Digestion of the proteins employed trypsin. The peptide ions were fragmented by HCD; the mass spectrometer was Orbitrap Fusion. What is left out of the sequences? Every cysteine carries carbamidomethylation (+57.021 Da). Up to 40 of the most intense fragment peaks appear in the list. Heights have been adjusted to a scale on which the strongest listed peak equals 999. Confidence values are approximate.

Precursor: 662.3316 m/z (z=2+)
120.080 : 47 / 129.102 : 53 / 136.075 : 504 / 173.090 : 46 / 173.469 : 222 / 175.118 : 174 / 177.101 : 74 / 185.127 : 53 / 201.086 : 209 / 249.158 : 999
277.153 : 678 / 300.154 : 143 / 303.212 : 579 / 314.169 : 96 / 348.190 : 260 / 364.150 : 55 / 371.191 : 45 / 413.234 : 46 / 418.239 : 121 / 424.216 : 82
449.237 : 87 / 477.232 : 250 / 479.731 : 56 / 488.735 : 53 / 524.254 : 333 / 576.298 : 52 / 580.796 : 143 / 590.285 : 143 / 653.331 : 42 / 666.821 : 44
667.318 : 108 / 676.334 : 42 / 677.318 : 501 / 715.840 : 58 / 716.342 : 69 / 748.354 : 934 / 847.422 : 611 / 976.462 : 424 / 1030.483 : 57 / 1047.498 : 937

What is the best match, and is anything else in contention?
YLAEVASGDDKR - high

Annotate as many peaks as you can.
136.075 = Imm-Y | 173.090 = internal AE-CO | 175.118 = y1 | 185.127 = internal LA | 201.086 = internal AE | 249.158 = a2 | 277.153 = b2 | 300.154 = internal AEV | 303.212 = y2 | 314.169 = internal LAE | 348.190 = b3 | 371.191 = internal AEVA | 413.234 = internal LAEV | 418.239 = y3 | 424.216 = y8^2+ | 449.237 = a4 | 477.232 = b4 | 479.731 = y9-H2O^2+ | 488.735 = y9^2+ | 524.254 = y10^2+ | 576.298 = b5 | 580.796 = y11^2+ | 590.285 = y5 | 677.318 = y6 | 748.354 = y7 | 847.422 = y8 | 976.462 = y9 | 1030.483 = y10-NH3 | 1047.498 = y10